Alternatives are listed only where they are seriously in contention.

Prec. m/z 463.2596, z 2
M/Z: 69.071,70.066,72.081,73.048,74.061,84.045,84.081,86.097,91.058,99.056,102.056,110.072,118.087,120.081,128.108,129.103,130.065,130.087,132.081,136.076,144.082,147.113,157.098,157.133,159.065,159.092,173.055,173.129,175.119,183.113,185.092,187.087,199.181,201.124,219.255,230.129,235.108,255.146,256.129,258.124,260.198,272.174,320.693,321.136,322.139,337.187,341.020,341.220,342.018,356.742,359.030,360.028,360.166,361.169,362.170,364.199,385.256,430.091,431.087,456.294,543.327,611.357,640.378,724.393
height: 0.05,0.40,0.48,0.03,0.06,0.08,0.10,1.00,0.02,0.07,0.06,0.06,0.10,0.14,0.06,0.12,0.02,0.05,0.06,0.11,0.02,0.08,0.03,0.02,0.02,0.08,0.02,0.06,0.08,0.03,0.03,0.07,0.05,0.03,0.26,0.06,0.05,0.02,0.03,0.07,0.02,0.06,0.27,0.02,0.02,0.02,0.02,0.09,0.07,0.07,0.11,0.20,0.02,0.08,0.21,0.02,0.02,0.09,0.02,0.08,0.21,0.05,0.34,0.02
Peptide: GDIPSALPR [99%]
Formula: C40H68N12O13 | Mass error: +1.9 ppm | Share of listed intensity explained: 40% | Bond coverage: 7 of 8 | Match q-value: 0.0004 | Taxon: Drosophila melanogaster | Neutral mass: 924.505 Da | Residues the ladder does not order: G1-D2
Fragment assignments: 70.07 = Imm-P | 86.10 = Imm-L/I | 173.06 = b2 | 175.12 = y1 | 255.15 = y2-NH3 | 256.13 = internal PSA | 272.17 = y2 | 320.69 = y6++ | 385.26 = y3 | 456.29 = y4 | 543.33 = y5 | 640.38 = y6

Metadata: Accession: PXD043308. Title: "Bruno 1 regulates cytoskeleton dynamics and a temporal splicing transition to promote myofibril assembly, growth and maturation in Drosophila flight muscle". The material is from Drosophila melanogaster. Experimental condition: material: flight muscle. For digestion, trypsin was used. MS/MS on Q Exactive HF, fragmentation by HCD.